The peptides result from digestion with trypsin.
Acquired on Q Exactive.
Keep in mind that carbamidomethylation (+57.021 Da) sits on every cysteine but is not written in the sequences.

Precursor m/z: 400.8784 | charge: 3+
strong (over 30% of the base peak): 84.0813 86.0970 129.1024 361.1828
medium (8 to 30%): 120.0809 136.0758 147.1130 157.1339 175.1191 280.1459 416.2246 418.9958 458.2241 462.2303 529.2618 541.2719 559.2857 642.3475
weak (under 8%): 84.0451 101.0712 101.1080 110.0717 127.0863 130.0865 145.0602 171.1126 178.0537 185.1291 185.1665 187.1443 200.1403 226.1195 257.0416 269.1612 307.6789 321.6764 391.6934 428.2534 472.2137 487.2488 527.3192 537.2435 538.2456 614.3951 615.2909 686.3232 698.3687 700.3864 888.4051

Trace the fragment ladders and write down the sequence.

For precursor m/z 400.8784 and charge 3+: neutral mass 1199.613 Da.

y-ion ladder, read starting at the C-terminus, from H2O plus a proton (19.018):
y1 175.1191: +156.1013 = R
y ion 361.1828: +186.0637 = a gap (could be W, or A + D, or E + G, in either order)
y ion 462.2303: +101.0475 = T
y ion 559.2857: +97.0554 = P
y ion 888.4051: +329.1194 = a stretch of undetermined residues
Remaining mass between the last y ion and MH+: 312.22 = a gap consistent with R + R

b series, N-terminal end first, starting from the mass of a proton (1.007):
b2 185.1291: +184.1218 = a gap (could be A + L/I, in either order)
b4 428.2534: +243.1243 = a gap (could be D + K, or R + S, in either order)
b5 527.3192: +99.0658 = V
b6 642.3475: +115.0283 = D

The complement of y 888.4051 lies 128.09 from b 185.1291: K
The complement of y 888.4051 lies 115.03 from b 428.2534: D

Reading, N- to C-terminus: {184.1218}KDVDPT{186.0637}R (unresolved stretches are given as masses).

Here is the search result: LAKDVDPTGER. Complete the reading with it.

184.1218: LA, 184.121 by calculation
186.0637: GE, 186.064 by calculation
The peptide's calculated mass is 1199.615 Da.

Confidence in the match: 0.99
Peak labels:
86.0970  immonium L/I
84.0813  immonium K-NH3
361.1828  y_3+
175.1191  y_1+
559.2857  y_5+
462.2303  y_4+
541.2719  y_5-H2O+
280.1459  y_5++
642.3475  b_6+
157.1339  a_2+
458.2241  int. KDVD
84.0451  immonium E-H2O
185.1291  b_2+
321.6764  b_6++
428.2534  b_4+
888.4051  y_8+
527.3192  b_5+
200.1403  int. AK
101.1080  immonium K